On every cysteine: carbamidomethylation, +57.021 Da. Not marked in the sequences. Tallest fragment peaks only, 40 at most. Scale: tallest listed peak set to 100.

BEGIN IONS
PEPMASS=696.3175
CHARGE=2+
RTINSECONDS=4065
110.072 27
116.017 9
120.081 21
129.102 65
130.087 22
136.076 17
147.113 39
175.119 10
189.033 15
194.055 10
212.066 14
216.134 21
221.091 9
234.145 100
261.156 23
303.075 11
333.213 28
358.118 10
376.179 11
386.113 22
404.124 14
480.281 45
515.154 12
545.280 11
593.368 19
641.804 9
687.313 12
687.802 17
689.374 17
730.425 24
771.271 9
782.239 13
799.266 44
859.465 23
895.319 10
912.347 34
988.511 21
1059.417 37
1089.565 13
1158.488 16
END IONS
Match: [Formyl]-CNTEEHIFVSK
Confidence: 90%
Not ruled out: none found
Modified residues: formylation on the N-terminus
Monoisotopic mass: 1390.6187 Da
Precursor error: +1.2 ppm
Share of listed intensity explained: 84%
Bonds covered: 10 of 10
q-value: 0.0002
Species: Mus musculus
Order not fixed by the main ion series: none
What each peak is: 234.145 y2, 129.102 y1-H2O, 480.281 y4, 799.266 b6, 147.113 y1, 1059.417 b8, 912.347 b7, 333.213 y3, 110.072 Imm-H, 730.425 y6, 859.465 y7, 130.087 y1-NH3, 386.113 b3-H2O, 120.081 Imm-F, 216.134 y2-H2O, 988.511 y8, 593.368 y5, 687.802 precursor-NH3++, 1158.488 b9, 189.033 b1, 404.124 b3, 782.239 b6-NH3, 1089.565 y9, 687.313 precursor-H2O++, 515.154 b4-H2O, 303.075 b2, 545.280 y9++, 895.319 b7-NH3, 771.271 a6

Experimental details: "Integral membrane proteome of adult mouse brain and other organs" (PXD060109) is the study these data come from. Source organism: Mus musculus. Sample details: genotype: wild type; material: spleen; extract: integral membrane fraction (carbonate-extracted); time: adult. Protein cleavage by trypsin.